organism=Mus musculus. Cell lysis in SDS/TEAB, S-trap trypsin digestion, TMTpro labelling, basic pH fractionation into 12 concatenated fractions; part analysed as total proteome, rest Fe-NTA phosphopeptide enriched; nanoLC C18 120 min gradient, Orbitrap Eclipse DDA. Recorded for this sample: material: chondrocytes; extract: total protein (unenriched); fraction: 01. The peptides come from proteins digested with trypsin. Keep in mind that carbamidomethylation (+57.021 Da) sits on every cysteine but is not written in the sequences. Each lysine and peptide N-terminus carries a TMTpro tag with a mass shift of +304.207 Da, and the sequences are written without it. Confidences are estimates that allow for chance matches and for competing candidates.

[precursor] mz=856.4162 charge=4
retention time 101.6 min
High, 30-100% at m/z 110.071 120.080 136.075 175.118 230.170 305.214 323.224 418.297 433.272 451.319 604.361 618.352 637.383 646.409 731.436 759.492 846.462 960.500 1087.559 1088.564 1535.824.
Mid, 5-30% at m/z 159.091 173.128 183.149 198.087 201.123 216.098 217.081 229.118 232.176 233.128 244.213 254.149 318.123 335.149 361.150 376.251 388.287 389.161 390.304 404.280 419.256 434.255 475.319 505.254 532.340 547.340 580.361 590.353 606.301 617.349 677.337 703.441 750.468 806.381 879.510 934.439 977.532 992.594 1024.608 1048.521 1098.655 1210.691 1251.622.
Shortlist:
  LEVLHQGQWGTVCDDDFALQEATVACR - very likely, 90%
PTMs: only the fixed ones | Chemical formula: C141[13C]7H229N39[15N]2O48S2 | Intensity explained: 36% | Bond coverage: 12 of 26 | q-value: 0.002 | Protein match: Lysyl oxidase homolog 4 (Loxl4, Q924C6) | Taxon: Mus musculus | Order taken from the database: H5-Q6, G7-L19, V24-A25
Fragment annotation: {"175.118": "y1", "335.149": "y2", "505.254": "y4", "606.301": "y5", "677.337": "y6", "806.381": "y7", "934.439": "y8", "418.297": "b1", "547.340": "b2", "646.409": "b3", "759.492": "b4", "1024.608": "b6", "318.123": "y2-NH3", "389.161": "y3-NH3", "1535.824": "b11-H2O", "390.304": "a1", "361.150": "int TVC", "110.071": "H immonium", "120.080": "F immonium", "159.091": "W immonium", "305.214": "cleaved tag"}